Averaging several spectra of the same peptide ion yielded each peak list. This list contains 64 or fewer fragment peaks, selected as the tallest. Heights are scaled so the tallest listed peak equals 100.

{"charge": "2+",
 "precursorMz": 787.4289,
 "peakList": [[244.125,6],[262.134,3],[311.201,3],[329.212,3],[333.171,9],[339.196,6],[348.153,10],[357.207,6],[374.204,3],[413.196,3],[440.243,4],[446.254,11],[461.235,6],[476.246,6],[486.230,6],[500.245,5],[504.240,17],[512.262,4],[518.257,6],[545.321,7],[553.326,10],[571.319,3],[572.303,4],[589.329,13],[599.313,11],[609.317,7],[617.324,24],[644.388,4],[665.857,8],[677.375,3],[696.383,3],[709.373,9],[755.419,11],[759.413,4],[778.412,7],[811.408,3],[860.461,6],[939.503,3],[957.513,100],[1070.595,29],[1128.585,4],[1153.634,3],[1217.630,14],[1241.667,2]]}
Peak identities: [(262.134, "y2+"), (333.171, "y3+"), (446.254, "y4+"), (545.321, "y5+"), (644.388, "y6+"), (759.413, "y7+"), (860.461, "y8+"), (957.513, "y9+"), (1070.595, "y10+"), (1217.630, "y11+"), (609.317, "y11++"), (665.857, "y12++"), (709.373, "y13++"), (244.125, "b3+"), (357.207, "b4+"), (504.240, "b5+"), (617.324, "b6+"), (1128.585, "b11+"), (1241.667, "b12+"), (939.503, "y9-H2O+"), (1153.634, "y11-CH4SO+"), (677.375, "y13-CH4SO++"), (339.196, "b4-H2O+"), (440.243, "b5-CH4SO+"), (486.230, "b5-H2O+"), (553.326, "b6-CH4SO+"), (599.313, "b6-H2O+"), (329.212, "a4+"), (476.246, "a5+"), (589.329, "a6+"), (755.419, "prec-CH4SO++"), (778.412, "prec-H2O++"), (348.153, "internal SLM(+15.99)"), (374.204, "internal LM(+15.99)L"), (413.196, "internal PTDV"), (461.235, "internal SLM(+15.99)L"), (512.262, "internal PTDVV")]
Proposed peptides: {"GVSLM(+15.99)LPTDVVIADK": "confident, 99%"}
PTMs: oxidation on M5; Calculated monoisotopic mass: 1572.8433 Da; Bond coverage: 12 of 14; Order not shown by the fragments: G1-V2, D14-K15

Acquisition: Species sampled: Zea mays. Peptide fragmentation: CID.